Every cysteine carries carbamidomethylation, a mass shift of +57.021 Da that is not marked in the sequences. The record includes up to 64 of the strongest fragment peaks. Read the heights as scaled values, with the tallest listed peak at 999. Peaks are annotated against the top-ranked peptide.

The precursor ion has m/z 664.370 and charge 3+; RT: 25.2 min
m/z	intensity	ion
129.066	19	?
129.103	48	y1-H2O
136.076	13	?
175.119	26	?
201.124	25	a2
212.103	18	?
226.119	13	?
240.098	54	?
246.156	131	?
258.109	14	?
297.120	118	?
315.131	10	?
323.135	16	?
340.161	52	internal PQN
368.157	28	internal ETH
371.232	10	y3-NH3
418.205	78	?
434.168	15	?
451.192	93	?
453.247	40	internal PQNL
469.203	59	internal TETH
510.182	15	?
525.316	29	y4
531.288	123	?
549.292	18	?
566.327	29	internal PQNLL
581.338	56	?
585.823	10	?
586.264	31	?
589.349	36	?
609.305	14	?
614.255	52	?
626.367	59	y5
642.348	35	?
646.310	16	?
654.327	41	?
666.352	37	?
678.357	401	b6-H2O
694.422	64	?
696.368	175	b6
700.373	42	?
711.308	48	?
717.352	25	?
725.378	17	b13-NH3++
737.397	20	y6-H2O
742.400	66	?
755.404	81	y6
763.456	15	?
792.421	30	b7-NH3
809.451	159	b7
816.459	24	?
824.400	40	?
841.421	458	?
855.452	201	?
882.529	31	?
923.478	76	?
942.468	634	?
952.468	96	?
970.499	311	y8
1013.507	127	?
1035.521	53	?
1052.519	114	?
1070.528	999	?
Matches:
1. DIKPQNLLVNTETHQLK | probable
PTMs: none
Chemical formula: C87H147N25O28
Calculated mass: 1990.0847 Da
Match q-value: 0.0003
Source protein: Protein kinase domain-containing protein (PPAR00522_LOCUS14742, A0A7S0YNX6)
Residues: 213-229
Order taken from the database: D1-N6, L8-V9, N10-T11, H14-K17
Another precursor seems to contribute: EQGATYFLGDAR (2+), giving y1 175.119, y2 246.156, b2 258.109, b3 315.131, y4 418.205, y5 531.288, y7 841.421, y8 942.468, y9 1013.507, y10 1070.528

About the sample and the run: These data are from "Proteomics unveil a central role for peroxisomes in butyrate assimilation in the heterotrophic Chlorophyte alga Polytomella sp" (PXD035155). Sample from Polytomella sp. SAG 198.80. Experimental condition: strain: SAG 198.80; material: cells; medium: HBP medium with butyrate (1 gC/L); time: exponential growth phase. enzyme=trypsin. Instrument: Q Exactive HF.